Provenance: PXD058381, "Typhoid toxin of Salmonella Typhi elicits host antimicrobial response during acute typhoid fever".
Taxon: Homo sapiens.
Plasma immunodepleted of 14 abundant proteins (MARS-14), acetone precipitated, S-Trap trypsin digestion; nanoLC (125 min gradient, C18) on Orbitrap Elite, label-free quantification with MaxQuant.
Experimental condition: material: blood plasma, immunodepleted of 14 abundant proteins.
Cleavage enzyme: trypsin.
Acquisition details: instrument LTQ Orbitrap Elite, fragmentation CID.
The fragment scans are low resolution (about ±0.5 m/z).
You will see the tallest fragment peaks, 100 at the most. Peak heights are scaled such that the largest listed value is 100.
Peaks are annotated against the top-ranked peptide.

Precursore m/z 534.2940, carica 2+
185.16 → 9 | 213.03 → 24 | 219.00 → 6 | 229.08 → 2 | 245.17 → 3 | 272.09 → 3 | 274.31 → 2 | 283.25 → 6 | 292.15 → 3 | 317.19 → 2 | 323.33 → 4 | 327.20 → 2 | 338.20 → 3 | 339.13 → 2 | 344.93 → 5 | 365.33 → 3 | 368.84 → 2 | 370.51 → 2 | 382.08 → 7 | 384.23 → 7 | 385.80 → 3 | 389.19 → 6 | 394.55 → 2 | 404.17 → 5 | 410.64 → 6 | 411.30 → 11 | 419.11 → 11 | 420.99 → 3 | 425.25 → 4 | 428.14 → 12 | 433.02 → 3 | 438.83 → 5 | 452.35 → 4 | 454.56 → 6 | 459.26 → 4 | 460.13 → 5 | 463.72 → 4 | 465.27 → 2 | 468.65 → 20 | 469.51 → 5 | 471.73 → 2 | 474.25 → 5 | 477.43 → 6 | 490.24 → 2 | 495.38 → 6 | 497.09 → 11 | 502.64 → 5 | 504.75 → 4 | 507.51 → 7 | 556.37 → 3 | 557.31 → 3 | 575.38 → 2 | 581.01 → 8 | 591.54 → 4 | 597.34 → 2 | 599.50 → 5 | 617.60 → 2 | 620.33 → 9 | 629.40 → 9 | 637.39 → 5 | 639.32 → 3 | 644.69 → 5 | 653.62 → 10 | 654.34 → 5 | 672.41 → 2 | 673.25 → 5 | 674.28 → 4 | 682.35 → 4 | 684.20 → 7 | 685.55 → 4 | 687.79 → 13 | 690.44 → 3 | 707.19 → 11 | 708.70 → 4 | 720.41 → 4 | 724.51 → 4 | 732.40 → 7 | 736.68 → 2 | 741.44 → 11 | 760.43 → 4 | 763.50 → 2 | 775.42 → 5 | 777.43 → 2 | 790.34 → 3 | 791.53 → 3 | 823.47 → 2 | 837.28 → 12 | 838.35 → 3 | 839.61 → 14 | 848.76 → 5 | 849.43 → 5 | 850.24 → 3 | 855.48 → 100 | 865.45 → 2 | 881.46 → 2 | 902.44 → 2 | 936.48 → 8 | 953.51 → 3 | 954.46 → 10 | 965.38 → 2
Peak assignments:
y2 +SL	219.00
y5 +SHI	556.37
y7 +GQ	741.44
y8 +N	855.48
y8++	428.14
y9 +V	954.46
b2 +LV	213.03
b3 +N	327.20
b4 +G	384.23
b8	849.43
y8-H2O	837.28
a2	185.16
b9++ or y9-H2O++	468.65
b8 iso1	850.24
Match: LVNGQSHISL
Confidence: 0.99
Not ruled out: nothing close
Mods: none | Formula: C46H78N14O15 | Monoisotopic mass: 1066.5771 Da | Intensity explained: 36% | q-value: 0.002 | Precursor neutral mass: 1066.573 Da